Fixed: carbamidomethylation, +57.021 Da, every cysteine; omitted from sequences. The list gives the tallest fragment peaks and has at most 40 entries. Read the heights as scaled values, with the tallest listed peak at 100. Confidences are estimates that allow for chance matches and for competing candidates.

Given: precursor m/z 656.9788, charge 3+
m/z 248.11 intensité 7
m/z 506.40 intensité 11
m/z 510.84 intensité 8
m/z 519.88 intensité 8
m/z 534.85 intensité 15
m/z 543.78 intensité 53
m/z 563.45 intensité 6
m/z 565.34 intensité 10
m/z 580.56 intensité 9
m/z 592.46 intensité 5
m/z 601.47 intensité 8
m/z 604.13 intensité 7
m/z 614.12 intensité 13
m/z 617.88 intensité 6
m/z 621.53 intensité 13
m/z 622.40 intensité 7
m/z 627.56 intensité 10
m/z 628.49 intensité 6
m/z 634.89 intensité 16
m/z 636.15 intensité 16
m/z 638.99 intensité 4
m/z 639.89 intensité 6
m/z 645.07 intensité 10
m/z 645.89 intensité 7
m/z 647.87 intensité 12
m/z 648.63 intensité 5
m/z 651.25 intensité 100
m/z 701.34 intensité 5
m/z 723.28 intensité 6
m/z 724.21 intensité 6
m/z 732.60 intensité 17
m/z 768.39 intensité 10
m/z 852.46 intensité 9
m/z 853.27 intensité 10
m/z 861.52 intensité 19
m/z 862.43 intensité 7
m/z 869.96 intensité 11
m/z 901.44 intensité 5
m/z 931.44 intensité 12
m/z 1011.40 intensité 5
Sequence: ETGGLKDTVHYFDEETK (99%)
Monoisotopic mass: 1967.9113 Da
Precursor mass error: +1.7 ppm
Matched intensity: 56%
Cleavages seen: 9 of 16
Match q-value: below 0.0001
Protein match: Glycogen synthase (glgA, A0AAC9QTK7)
Neutral mass: 1967.915 Da
Peak labels: 651.25 (precursor-18^3) | 732.60 (b13^2) | 634.89 (y10^2) | 534.85 (y8^2) | 614.12 (y16^3) | 621.53 (y5) | 931.44 (y7) | 506.40 (y4) | 869.96 (y15^2) | 768.39 (y6) | 580.56 (y15^3) | 852.46 (b15-18^2) | 519.88 (b10^2) | 601.47 (b11^2) | 510.84 (b10-18^2) | 248.11 (y2) | 701.34 (b7) | 901.44 (b9) | 592.46 (b11-18^2)

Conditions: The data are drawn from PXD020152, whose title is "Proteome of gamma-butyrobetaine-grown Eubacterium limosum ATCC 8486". Source species: Eubacterium limosum. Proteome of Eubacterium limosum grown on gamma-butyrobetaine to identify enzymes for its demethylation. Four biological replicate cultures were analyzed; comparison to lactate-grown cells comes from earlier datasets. Experimental condition: strain: ATCC 8486; genome: CP019962.1; material: cells; treatment: gamma-butyrobetaine as growth substrate; dose: 50 mM; medium: defined anaerobic low salt medium. Protease: trypsin. Acquisition instrument: Orbitrap Fusion. Low-resolution MS/MS; allow 0.5 m/z on fragment masses.